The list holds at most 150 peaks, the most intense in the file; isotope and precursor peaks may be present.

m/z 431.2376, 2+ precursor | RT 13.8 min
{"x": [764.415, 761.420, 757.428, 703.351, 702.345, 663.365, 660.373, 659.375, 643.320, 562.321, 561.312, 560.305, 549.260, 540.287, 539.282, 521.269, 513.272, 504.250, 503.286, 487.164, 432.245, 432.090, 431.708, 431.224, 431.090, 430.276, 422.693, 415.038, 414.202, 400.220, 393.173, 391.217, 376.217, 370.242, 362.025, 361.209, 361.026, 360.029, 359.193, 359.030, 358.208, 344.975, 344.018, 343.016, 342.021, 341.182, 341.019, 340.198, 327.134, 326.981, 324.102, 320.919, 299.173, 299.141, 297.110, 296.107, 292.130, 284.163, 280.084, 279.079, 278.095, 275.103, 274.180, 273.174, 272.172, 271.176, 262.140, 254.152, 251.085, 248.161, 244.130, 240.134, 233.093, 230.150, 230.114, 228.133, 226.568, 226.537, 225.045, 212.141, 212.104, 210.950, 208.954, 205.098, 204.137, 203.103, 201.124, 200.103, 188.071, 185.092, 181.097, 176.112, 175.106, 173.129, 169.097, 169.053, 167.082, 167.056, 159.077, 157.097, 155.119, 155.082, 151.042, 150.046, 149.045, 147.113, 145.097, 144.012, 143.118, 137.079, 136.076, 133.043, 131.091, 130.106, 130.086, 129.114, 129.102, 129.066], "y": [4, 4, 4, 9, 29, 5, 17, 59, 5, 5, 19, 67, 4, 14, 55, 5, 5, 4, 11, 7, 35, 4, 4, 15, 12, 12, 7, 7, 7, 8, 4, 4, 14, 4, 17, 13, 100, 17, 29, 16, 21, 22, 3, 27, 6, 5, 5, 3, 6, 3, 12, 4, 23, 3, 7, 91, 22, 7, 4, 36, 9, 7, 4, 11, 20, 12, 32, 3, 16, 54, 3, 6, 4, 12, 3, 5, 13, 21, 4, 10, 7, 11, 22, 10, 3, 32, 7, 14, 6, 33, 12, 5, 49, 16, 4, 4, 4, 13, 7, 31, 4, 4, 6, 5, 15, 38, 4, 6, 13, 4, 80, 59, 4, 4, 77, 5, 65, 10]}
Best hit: TTVGAAVDK
Certainty: firm
Modifications: none
Theoretical neutral mass: 860.4603 Da
Intensity explained: 32%
Observed mass: 860.461 Da
Stretches of unproven order: none
Annotated peaks:
y_1-H2O	129.102
y_1-NH3	130.086
y_1-H2O M+1	130.106
y_1-NH3 M+1	131.091
y_1	147.113
a_2	175.106
b_2-H2O	185.092
int(GAA)	200.103
b_2	203.103
int(VGA)	228.133
y_2-H2O	244.130
y_2	262.140
b_3-H2O	284.163
int(VGAA)	299.173
b_4-H2O	341.182
b_4	359.193
y_3	361.209
y_5	503.286
y_6	560.305
y_6 M+1	561.312
y_7	659.375
y_7 M+1	660.373

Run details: Species sampled: Fomitopsis pinicola. Digestion of the proteins employed trypsin. Acquired on Orbitrap Exploris 480.